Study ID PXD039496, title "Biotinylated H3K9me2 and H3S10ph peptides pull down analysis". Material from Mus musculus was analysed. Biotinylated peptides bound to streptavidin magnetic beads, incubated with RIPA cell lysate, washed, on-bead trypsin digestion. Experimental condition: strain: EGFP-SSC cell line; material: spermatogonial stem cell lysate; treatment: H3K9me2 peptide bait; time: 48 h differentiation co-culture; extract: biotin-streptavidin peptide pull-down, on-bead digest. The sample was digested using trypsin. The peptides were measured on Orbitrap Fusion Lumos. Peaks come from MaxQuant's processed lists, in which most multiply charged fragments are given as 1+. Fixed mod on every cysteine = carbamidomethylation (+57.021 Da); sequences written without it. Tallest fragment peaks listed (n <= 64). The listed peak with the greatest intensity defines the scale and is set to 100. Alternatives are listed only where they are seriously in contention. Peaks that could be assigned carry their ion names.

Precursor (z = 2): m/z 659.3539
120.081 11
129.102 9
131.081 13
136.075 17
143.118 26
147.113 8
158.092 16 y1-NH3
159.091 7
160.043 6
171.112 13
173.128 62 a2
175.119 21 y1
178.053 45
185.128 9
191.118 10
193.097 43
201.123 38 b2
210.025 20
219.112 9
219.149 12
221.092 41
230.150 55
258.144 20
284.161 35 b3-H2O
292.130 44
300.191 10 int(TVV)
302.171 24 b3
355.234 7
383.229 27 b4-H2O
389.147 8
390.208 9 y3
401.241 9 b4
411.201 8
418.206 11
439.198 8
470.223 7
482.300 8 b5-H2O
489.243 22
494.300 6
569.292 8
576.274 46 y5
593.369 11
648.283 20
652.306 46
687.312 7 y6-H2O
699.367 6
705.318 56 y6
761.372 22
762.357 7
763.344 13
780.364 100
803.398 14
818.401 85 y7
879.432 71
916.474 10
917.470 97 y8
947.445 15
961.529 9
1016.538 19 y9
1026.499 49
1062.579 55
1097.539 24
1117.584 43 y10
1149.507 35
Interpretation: SITVVLEGENTR (prob. 99%)
Elemental formula: C55H96N16O21
Calculated mass: 1316.6936 Da
Mass error: -0.3 ppm
Explained intensity: 38%
Bonds covered: 8 of 11
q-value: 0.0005
Protein's organism: Mus musculus
Precursor neutral mass: 1316.693 Da
Order not fixed by the main ion series: S1-I2, G8-E9, N10-T11